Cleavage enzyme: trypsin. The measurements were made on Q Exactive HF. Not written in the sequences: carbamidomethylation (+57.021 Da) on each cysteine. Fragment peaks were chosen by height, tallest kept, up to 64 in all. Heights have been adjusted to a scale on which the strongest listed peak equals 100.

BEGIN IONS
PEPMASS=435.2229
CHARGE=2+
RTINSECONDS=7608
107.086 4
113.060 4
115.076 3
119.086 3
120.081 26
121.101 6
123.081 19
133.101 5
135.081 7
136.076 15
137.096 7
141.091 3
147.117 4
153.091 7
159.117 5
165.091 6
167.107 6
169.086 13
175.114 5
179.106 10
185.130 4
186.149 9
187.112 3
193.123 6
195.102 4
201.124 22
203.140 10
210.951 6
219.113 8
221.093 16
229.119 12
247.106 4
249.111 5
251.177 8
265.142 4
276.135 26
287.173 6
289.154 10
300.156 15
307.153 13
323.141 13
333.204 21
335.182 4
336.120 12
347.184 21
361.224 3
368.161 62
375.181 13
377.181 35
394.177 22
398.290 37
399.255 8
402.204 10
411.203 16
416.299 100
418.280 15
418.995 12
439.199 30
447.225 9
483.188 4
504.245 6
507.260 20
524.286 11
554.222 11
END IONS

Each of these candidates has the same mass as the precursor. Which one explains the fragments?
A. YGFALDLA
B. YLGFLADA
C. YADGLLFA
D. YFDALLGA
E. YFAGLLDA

Chosen: A (YGFALDLA). Matched b and y ions stand at 4 for A, 0 for B, 0 for C, 0 for D and 1 for E.

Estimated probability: 95%
Fragment matches: b3 368.161, b4 439.199, int. GFA 276.135, immonium F 120.081, a4 411.203, b2 221.093, immonium Y 136.076, y3-H2O 300.156, y2 203.140, int. FALD 447.225, y2-H2O 185.130